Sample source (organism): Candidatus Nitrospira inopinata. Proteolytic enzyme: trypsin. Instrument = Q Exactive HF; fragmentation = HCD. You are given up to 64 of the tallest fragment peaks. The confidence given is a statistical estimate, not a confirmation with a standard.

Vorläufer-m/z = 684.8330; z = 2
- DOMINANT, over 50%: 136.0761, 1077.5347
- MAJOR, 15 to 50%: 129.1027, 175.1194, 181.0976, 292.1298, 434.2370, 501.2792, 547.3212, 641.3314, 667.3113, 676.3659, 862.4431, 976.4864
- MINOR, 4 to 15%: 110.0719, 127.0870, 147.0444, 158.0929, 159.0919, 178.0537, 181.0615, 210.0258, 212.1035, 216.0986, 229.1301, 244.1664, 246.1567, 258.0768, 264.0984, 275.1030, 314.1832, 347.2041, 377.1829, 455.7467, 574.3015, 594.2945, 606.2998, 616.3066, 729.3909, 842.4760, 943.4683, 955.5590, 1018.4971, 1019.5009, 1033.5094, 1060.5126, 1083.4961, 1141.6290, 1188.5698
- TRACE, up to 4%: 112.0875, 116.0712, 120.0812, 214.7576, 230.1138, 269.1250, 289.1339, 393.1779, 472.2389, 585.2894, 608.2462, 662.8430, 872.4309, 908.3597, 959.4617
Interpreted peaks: immonium R-NH3 = 112.09 | immonium Y = 136.08 | y1-NH3 = 158.09 | immonium W = 159.09 | y1 = 175.12 | int(QT-H2O) = 212.10 | int(TN) = 216.10 | y2-NH3 = 229.13 | int(QT) = 230.11 | y2 = 246.16 | b2-NH3 = 275.10 | b2 = 292.13 | y3 = 347.20 | b3 = 393.18 | y4 = 434.24 | y5 = 547.32 | y10-H2O(2+) = 594.29 | y6 = 676.37 | y7 = 862.44 | y8-NH3 = 959.46 | y8 = 976.49 | y9-NH3 = 1060.51 | y9 = 1077.53 | y10-NH3 = 1188.57
First choice: YQTNWELSTAR
Confidence: 99%
Elemental formula: C60H89N17O20
Precursor error: +3.3 ppm
Backbone bonds with an ion: 9 of 10
Source protein: OmpA/MotB (Modular protein) (NITINOP_1837, A0A0S4KQU6)
Position in protein: 281-291
Neutral mass: 1367.651 Da